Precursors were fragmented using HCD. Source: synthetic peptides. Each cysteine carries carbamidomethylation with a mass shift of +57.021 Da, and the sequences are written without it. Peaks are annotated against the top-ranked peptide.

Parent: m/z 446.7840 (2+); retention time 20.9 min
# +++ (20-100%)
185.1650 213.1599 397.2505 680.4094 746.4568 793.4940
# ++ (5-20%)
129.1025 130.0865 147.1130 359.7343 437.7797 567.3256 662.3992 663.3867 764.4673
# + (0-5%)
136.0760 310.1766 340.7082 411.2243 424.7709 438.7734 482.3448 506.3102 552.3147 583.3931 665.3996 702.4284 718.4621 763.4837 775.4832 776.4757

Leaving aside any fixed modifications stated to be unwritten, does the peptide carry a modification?
No, none.

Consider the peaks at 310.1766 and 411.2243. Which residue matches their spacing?
The gap is 101.0477, which matches threonine (T), residue mass 101.0477.

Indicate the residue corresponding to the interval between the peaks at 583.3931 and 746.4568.
The residue mass of tyrosine (Y) is 163.0633, which matches the gap of 163.0637.

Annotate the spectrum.
y1: 147.1130
y2: 310.1766
y3: 411.2243
y4: 567.3256
y5: 680.4094
y5^2: 340.7082
y6: 793.4940
y6^2: 397.2505
b2: 213.1599
b4: 482.3448
b5: 583.3931
b6: 746.4568
y1-18: 129.1025
y1-17: 130.0865
y5-18: 662.3992
y5-17: 663.3867
y6-18: 775.4832
a2: 185.1650
a6: 718.4621
parent-18^2: 437.7797
immonium Y: 136.0760

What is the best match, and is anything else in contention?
{"VILRTYK": "99%"}

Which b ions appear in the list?
b2, b4, b5 and b6.

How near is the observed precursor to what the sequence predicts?
The mass error is -0.8 ppm, as the calculated m/z is 446.7844.

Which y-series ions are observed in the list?
y1, y2, y3, y4, y5 and y6.

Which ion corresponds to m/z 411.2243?
For m/z 411.2243, the assignment is y3: the last 3 residues (TYK), charge 1+.